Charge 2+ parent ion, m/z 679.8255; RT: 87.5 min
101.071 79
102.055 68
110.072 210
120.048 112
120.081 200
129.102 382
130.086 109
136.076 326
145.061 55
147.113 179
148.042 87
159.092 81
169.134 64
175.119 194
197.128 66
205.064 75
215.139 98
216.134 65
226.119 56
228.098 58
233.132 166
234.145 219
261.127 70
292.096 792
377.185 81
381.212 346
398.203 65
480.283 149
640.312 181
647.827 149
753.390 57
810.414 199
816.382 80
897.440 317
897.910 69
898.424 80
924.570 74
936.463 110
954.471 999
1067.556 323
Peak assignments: 147.11 is y1, 234.15 is y2, 381.21 is y3, 480.28 is y4, 640.31 is y5, 753.39 is y6, 810.41 is y7, 954.47 is y9, 1067.56 is y10, 145.06 is b2, 292.10 is b3, 129.10 is y1-H2O, 130.09 is y1-NH3, 216.13 is y2-H2O, 936.46 is y9-H2O, 228.10 is b3-CH4SO, 398.20 is b5-CH4SO, 647.83 is p-CH4SO++, 205.06 is GM[Oxidation] internal, 233.13 is M[Oxidation]I-CO internal, 261.13 is M[Oxidation]I internal, 120.08 is F immonium
Likeliest peptide: SGM[Oxidation]IGSGLC[Carbamidomethyl]VFSK - very high, 99%
Molecular formula: C57H95N15O19S2
Monoisotopic mass: 1357.6370 Da
Error: -0.4 ppm
Matched intensity: 70%
Cleavages seen: 10 of 12
Source protein: Sphingomyelin phosphodiesterase 2 (Smpd2, O70572)
Order taken from the database: S1-G2, G5-S6

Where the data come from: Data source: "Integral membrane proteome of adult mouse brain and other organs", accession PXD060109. Derived from Mus musculus. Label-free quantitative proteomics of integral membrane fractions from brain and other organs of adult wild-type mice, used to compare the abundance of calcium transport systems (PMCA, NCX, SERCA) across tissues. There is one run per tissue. Sample details: genotype: wild type; material: kidney; extract: integral membrane fraction (carbonate-extracted); time: adult. The proteins were cleaved with trypsin.